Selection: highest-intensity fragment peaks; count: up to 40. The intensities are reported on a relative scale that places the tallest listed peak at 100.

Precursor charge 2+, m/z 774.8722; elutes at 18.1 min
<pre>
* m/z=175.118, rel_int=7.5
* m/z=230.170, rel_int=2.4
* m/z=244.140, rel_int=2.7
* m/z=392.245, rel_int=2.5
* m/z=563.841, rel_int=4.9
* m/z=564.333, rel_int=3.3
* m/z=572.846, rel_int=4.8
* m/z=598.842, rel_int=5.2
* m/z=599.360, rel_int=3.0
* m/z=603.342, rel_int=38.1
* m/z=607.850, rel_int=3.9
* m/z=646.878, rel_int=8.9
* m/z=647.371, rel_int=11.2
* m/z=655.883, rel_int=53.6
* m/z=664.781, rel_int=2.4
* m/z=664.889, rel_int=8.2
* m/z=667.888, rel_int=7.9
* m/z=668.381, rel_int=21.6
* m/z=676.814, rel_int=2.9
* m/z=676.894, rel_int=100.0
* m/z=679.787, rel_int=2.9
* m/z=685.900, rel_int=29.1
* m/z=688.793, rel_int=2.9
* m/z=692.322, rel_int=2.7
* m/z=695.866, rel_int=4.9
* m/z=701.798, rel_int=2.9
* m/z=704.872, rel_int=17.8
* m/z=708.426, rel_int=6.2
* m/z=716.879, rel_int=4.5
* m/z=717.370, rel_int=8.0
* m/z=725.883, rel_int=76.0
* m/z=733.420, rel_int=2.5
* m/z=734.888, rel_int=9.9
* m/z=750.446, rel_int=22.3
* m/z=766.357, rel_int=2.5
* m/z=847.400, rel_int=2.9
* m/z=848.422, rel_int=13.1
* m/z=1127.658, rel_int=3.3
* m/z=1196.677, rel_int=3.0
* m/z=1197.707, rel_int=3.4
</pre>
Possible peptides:
#1 [TMTpro]-SQT[Phospho]PPRRS[Phospho]R [98%]
Mods: a TMTpro tag on the N-terminus, phosphorylation on T3 and phosphorylation on S8 | Elemental formula: C51[13C]7H104N20[15N]2O23P2 | Theoretical neutral mass: 1547.7295 Da | Explained intensity: 32% | Bond coverage: 3 of 8 | Source protein: Serine/arginine repetitive matrix protein 2 (SRRM2, Q9UQ35) | Organism: Homo sapiens | Stretches of unproven order: Q2-T3, P4-S8
Fragment matches:
175.118 y1
244.140 y2-H3PO4
392.245 b1
603.342 b3-H3PO4
725.883 precursor-H3PO4 2+
750.446 y6-H3PO4
766.357 precursor-NH3 2+
848.422 y6

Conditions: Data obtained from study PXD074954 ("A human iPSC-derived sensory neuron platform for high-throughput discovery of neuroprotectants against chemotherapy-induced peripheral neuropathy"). The biological material was derived from Homo sapiens. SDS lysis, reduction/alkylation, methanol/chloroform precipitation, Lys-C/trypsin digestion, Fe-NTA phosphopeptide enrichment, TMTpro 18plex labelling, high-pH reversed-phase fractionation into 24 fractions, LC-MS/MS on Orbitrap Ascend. Sample conditions: run type: fraction series; extract: Fe-NTA phosphopeptide enrichment; fraction: 7. The sample was digested using trypsin. Instrument used: Orbitrap Ascend. Fragmentation used: HCD.